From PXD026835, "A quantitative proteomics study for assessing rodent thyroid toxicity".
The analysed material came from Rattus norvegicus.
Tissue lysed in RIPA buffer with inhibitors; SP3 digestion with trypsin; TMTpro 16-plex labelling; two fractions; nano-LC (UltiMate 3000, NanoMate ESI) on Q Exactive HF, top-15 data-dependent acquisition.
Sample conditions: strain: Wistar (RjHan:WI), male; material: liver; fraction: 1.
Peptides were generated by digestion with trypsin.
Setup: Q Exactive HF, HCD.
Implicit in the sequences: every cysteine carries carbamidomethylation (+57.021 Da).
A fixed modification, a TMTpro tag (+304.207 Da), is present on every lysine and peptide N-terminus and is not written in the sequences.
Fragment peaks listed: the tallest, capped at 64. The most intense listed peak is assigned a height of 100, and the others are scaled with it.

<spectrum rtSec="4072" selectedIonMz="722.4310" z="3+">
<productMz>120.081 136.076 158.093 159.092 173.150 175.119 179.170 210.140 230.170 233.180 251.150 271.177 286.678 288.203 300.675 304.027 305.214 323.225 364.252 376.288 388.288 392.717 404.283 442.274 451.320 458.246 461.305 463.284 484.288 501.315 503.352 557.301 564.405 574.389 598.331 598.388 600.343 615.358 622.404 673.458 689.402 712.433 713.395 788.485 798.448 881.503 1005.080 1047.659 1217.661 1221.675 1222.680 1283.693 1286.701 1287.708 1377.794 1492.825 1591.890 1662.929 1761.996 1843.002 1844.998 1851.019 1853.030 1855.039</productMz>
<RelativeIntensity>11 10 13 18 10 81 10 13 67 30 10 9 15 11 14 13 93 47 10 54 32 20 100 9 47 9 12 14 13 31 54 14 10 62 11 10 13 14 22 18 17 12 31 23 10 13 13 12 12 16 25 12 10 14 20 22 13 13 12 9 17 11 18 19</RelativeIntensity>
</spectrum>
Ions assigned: {"175.119": "y1", "288.203": "y2", "501.315": "y4", "615.358": "y5", "1047.659": "y6", "1377.794": "y9", "689.402": "y9++", "1492.825": "y10", "1591.890": "y11", "1662.929": "y12", "1761.996": "y13", "881.503": "y13++", "404.283": "b1", "503.352": "b2", "574.389": "b3", "673.458": "b4", "788.485": "b5", "158.093": "y1-NH3", "271.177": "y2-NH3", "484.288": "y4-NH3", "598.331": "y5-NH3", "376.288": "a1", "305.214": "intact tag"}
Sequence: VVAVDCGIKNNVIR 99%
Mods: only the fixed ones; Chemical formula: C82[13C]14H167N23[15N]4O26S; Monoisotopic mass: 2164.2647 Da; Share of listed intensity explained: 50%; Bonds covered: 10 of 13; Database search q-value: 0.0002; Neutral mass: 2164.271 Da